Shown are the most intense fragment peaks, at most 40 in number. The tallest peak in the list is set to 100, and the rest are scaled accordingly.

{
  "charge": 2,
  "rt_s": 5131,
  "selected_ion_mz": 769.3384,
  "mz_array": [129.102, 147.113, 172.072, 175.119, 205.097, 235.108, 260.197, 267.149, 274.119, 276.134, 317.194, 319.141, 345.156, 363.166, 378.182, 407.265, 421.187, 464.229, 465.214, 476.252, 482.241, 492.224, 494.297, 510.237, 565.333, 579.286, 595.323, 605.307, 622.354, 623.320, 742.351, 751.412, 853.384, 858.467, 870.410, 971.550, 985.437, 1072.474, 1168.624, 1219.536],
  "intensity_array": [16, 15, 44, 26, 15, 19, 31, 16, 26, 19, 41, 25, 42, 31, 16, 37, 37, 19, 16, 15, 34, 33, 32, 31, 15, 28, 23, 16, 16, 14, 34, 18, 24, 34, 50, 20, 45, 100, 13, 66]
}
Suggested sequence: GNFFSDQYFDAAR
How sure: 99%
Close rivals: none
Modifications: none | Chemical formula: C70H92N18O22 | Error: -0.7 ppm | Intensity explained: 46% | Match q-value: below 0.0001 | Source protein: SHSP domain-containing protein (g.4202, A0A1B6GP63) | Neutral mass: 1536.662 Da | Residues whose order the peaks leave open: G1-N2, F9-D10
Assignments:
- 1072.47: y9
- 1219.54: y10
- 870.41: y7
- 985.44: y8
- 172.07: b2
- 317.19: y3
- 742.35: y6
- 363.17: y6-NH3++
- 579.29: y5
- 175.12: y1
- 319.14: b3
- 853.38: y7-NH3
- 235.11: int. FS

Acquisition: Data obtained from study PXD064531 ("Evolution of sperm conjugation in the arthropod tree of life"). Experimental condition: organism: Cuerna striata; material: spermatostyles (pooled from several males); extract: SDS-PAGE gel slice, in-gel tryptic digest; fraction: gel slice 3. Proteolytic enzyme: trypsin. Data acquired on Orbitrap Fusion Lumos.